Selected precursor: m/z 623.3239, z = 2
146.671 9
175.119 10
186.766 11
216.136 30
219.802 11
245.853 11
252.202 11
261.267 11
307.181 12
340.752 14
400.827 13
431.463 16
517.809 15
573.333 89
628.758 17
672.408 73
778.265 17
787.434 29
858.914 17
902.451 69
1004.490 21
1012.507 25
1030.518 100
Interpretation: SKQDDVPSTLR (high, 99%)
Mods: none; Calculated monoisotopic mass: 1244.6361 Da; Precursor error: -2.3 ppm; Intensity explained: 67%; Backbone bonds with an ion: 6 of 10; Precursor neutral mass: 1244.633 Da; Order taken from the database: S1-K2, P7-L10
Peak identities: y1 175.119, y5 573.333, y6 672.408, y7 787.434, y8 902.451, y9 1030.518, b2 216.136, y9-H2O 1012.507

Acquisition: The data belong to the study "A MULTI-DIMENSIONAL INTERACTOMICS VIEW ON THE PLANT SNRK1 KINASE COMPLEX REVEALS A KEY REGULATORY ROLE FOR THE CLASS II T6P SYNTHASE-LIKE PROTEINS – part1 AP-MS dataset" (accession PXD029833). Sampled organism(s): Arabidopsis thaliana. The digesting enzyme was trypsin.